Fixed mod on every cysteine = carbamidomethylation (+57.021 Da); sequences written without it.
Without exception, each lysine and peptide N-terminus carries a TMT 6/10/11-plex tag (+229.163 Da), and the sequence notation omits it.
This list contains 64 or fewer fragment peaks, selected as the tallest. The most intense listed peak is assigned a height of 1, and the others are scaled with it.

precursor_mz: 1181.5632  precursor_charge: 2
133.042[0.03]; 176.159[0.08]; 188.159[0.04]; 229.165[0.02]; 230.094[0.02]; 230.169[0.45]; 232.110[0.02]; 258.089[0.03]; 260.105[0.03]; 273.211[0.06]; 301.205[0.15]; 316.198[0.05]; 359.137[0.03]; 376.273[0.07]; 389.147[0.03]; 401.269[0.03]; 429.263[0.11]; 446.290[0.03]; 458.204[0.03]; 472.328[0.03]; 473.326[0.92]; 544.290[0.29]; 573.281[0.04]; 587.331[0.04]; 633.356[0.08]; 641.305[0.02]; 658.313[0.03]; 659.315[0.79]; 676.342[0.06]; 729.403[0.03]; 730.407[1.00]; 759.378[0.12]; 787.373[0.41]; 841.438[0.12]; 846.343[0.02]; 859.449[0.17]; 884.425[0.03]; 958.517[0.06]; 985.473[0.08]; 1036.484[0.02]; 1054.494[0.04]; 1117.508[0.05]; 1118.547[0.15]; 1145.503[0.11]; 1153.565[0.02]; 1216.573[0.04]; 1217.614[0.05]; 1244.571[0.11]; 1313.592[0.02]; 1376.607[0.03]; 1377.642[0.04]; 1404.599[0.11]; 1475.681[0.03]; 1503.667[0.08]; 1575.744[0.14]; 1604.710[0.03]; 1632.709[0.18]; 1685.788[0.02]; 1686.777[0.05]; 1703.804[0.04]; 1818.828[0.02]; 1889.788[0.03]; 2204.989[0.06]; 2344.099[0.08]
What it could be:
1) AQDDQPTCVCVEPCPK (confidence 99%)
Modified residues: only the fixed ones | Formula: C92[13C]8H162N24[15N]2O33S3 | Calculated mass: 2361.1169 Da | Mass error: -2.1 ppm | Species: Nematostella vectensis | Stretches of unproven order: none
Labelled peaks: 133.042 [C(cam) immonium], 230.094 [internal PC-CO], 230.169 [intact tag], 232.110 [internal CV-CO], 258.089 [internal PC], 260.105 [internal CV], 273.211 [a1], 301.205 [b1], 359.137 [internal PTC], 376.273 [y1], 389.147 [internal CVE], 401.269 [a2], 429.263 [b2], 458.204 [internal PTCV], 473.326 [y2], 544.290 [b3], 633.356 [y3], 641.305 [b4-H2O], 659.315 [b4], 730.407 [y4], 759.378 [a5], 787.373 [b5], 841.438 [y5-H2O], 859.449 [y5], 884.425 [b6], 958.517 [y6], 985.473 [b7], 1117.508 [a8], 1118.547 [y7], 1145.503 [b8], 1216.573 [a9], 1217.614 [y8], 1244.571 [b9], 1376.607 [a10], 1377.642 [y9], 1404.599 [b10], 1475.681 [a11], 1503.667 [b11], 1575.744 [y11], 1604.710 [a12], 1632.709 [b12], 1685.788 [y12-H2O], 1686.777 [y12-NH3], 1703.804 [y12], 1818.828 [y13], 1889.788 [b14]

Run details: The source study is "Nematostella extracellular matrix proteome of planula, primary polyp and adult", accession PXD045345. The sample is from Nematostella vectensis. Recorded for this sample: material: decellularized mesoglea (extracellular matrix). Enzyme: trypsin. The instrument was Q Exactive.